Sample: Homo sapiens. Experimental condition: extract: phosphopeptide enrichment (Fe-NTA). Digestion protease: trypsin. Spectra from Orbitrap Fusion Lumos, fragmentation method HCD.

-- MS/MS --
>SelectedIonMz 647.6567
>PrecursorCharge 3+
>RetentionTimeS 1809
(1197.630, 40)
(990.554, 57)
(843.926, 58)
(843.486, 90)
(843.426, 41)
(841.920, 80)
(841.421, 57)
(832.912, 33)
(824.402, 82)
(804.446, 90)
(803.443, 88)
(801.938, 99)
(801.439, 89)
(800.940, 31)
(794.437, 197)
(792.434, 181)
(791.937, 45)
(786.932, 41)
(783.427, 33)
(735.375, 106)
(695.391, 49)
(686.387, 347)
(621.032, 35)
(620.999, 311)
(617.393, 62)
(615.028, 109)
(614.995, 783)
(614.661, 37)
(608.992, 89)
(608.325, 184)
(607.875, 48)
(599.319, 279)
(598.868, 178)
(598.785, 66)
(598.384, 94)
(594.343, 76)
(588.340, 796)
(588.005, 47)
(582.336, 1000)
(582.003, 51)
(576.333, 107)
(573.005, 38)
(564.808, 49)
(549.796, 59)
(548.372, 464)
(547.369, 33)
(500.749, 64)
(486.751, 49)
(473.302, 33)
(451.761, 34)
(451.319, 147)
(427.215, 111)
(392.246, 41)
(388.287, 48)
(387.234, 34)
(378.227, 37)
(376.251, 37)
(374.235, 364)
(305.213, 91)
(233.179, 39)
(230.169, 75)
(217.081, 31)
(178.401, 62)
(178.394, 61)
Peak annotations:
mz,ion
451.319,y1+
548.372,y2+
735.375,y9++
427.215,b4++
500.749,b5++
617.393,y3-H3PO4+
843.486,y5-H3PO4+
990.554,y6-H3PO4+
686.387,y9-H3PO4++
378.227,b4-H3PO4++
451.761,b5-H3PO4++
564.808,b7-H3PO4++
614.995,p-H3PO4+++
305.213,cleaved tag
Leading candidate: (+304.21)-S(+79.97)PQRFPES(+79.97)PK(+304.21) (secure)
Mods: a TMTpro tag on the N-terminus, phosphorylation on S1, phosphorylation on S8 and a TMTpro tag on K10 | Molecular formula: C68[13C]14H133N17[15N]4O28P2 | Precursor mass error: +1.4 ppm | Backbone bonds with an ion: 5 of 9 | Protein: Ankyrin repeat domain-containing protein 11 (ANKRD11, Q6UB99) | Location: 1983-1992 | Organism: Homo sapiens | Order not fixed by the main ion series: P2-R4, P6-S8